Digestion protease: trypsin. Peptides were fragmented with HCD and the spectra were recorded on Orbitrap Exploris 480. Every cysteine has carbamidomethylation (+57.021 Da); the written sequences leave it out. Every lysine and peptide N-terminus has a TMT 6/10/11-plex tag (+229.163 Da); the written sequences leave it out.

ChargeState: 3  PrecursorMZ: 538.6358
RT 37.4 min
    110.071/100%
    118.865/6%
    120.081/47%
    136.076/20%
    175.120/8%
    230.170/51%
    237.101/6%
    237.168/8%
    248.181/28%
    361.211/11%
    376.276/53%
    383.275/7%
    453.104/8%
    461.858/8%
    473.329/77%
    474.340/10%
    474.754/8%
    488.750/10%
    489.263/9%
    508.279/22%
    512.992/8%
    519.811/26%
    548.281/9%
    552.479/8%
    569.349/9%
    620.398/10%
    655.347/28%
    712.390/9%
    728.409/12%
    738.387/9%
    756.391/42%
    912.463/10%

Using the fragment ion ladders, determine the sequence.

Neutral precursor mass: 1612.886 Da, from m/z 538.6358 at charge 3+.

y series (read from the C-terminus; start 19.018, water plus a proton):
y1 376.276: +357.258 = K(+229.16)
y2 473.329: +97.053 = P
y3 620.398: +147.069 = F
Difference between MH+ and the last y ion: 993.49 = an unassigned stretch

b ions read from the N-terminal end; the starting point is a proton (1.007):
b1 361.211: +360.204 = M with the terminal +229.16
b2 508.279: +147.068 = F
b3 655.347: +147.068 = F
b4 756.391: +101.044 = T

Given the precursor mass, the b ion at 756.391 and the y ion at 620.398 break bonds that are 238.11 apart: a mass that would fit H + T

So far the sequence reads MFFT[238.11 Da]FPK, with masses in place of the unread parts.

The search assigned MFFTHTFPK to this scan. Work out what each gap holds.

The gap of 238.11 is HT, calculated 238.107.
The peptide's calculated mass is 1612.884 Da.

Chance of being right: 99%
Peak annotations: 110.071 [imm. H], 120.081 [imm. F], 230.170 [cleaved tag], 237.168 [y2++], 361.211 [b1], 376.276 [y1], 473.329 [y2], 488.750 [b6-H2O++], 508.279 [b2], 620.398 [y3], 655.347 [b3], 738.387 [b4-H2O], 756.391 [b4]